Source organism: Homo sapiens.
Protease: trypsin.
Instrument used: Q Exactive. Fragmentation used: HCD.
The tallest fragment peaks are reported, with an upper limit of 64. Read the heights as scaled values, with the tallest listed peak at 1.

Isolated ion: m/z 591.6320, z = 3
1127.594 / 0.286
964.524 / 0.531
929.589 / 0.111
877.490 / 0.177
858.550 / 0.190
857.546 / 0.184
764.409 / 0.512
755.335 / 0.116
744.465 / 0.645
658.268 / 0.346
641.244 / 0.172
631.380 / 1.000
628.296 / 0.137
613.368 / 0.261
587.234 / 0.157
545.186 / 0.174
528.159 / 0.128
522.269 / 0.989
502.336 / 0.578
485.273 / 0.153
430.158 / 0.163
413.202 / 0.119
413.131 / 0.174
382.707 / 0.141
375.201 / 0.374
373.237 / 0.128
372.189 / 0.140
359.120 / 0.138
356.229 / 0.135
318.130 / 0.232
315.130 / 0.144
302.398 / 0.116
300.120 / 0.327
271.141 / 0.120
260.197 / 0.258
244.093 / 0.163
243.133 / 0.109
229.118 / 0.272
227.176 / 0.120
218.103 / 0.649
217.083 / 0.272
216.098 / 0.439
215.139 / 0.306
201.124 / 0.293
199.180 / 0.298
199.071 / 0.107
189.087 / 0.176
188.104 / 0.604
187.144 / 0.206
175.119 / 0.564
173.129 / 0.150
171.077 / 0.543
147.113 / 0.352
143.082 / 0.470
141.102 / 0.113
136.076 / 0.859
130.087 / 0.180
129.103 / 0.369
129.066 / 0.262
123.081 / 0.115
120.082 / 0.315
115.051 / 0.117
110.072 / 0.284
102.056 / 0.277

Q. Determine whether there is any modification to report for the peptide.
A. Yes, this peptide carries a diglycine remnant of ubiquitin on K10.

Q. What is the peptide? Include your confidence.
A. NTSETLYSLK[GG]FAER (confident, 99%)

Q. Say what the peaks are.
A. 102.06 is immonium E | 120.08 is immonium F | 136.08 is immonium Y | 175.12 is y1 | 188.10 is y3²⁺ | 199.07 is b2-NH3 | 216.10 is b2 | 300.12 is int TSE-H2O | 318.13 is int TSE | 375.20 is y3 | 382.71 is y5²⁺ | 522.27 is y4 | 628.30 is b6-H2O | 764.41 is y5 | 877.49 is y6 | 964.52 is y7 | 1127.59 is y8

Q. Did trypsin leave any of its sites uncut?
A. Zero.